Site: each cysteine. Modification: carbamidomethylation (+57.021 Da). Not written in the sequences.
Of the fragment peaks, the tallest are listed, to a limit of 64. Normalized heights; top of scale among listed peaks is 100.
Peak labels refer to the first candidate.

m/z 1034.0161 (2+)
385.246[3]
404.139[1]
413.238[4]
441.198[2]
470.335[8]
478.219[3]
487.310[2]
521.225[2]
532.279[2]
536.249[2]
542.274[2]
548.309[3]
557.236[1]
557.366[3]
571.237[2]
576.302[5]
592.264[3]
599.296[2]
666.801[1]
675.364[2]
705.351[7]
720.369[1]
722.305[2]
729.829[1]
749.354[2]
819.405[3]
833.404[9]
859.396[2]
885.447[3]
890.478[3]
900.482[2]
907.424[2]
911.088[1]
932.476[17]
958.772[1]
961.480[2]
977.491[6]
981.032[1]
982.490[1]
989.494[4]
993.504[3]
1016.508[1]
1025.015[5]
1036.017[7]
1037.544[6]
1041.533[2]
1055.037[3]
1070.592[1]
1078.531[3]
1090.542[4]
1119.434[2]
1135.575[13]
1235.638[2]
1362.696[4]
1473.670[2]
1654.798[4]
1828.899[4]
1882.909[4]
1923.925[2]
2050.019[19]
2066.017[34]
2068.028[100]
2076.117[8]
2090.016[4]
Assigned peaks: y4 at 470.335, y5 +S at 557.366, y9 at 977.491, y10 +T at 1078.531, y11 +G at 1135.575, y13 +QV at 1362.696, y15 +YE at 1654.798, y17 +DI at 1882.909, b4 at 413.238, b5 +Y at 576.302, b6 +E at 705.351, b7 +Q at 833.404, b8 +V at 932.476, b9 +G at 989.494, b10 +T at 1090.542, a4 at 385.246, a5 at 548.309, prec-H2O++ at 1025.015, int DIYE at 521.225
Best candidate: AIDIYEQVGTSAM[Oxidation]DSPLLK
Certainty: almost certain
Theoretical neutral mass: 2066.0242 Da | Error: -3.2 ppm | Matched intensity: 30% | Cleavages seen: 10 of 18 | Organism: Mus musculus | Order taken from the database: A1-I2, D3-I4, S11-D14, P16-K19

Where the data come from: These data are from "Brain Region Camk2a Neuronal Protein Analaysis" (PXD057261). The origin of the sample is Mus musculus. Sample conditions: extract: BONCAT-labelled protein enrichment (DBCO beads). Digested with trypsin. The experiment used timsTOF Pro as its mass spectrometer.